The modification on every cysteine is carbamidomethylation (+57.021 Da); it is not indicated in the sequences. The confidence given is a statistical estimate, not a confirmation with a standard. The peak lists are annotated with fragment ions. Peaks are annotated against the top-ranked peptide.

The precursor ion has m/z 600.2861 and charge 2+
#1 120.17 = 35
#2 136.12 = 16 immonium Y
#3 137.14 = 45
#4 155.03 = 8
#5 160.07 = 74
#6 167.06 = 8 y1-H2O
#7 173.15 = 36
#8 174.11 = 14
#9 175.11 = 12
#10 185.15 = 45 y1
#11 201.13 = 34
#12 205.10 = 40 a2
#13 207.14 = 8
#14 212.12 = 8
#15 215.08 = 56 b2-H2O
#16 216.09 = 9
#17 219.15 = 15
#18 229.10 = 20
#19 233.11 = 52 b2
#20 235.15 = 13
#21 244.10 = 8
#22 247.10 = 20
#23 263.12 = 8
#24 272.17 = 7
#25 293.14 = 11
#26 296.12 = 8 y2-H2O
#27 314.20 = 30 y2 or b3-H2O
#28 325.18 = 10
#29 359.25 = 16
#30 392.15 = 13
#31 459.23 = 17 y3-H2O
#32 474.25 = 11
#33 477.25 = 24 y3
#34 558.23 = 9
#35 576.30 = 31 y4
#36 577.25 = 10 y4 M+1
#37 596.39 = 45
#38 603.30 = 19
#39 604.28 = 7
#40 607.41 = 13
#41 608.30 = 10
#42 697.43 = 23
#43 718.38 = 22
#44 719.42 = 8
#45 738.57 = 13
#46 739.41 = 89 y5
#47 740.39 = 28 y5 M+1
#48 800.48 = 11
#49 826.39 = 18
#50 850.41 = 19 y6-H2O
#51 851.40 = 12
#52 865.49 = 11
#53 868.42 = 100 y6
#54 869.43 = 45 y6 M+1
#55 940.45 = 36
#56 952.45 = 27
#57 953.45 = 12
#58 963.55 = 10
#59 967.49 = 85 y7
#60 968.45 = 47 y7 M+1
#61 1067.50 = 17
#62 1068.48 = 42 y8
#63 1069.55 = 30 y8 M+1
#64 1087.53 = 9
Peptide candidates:
1. MTVEYVYER(+10), probability 0.99
Calculated monoisotopic mass: 1198.5568 Da
Species: Homo sapiens

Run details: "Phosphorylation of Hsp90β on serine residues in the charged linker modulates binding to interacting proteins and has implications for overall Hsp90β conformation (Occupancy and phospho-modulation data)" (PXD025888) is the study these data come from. This one is from Homo sapiens. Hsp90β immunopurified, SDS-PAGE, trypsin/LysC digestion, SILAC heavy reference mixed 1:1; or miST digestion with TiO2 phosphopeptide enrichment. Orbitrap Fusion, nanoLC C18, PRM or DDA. Measurements were performed with Orbitrap Fusion as the instrument. Fragment masses are of low resolution, good to about 0.5 m/z.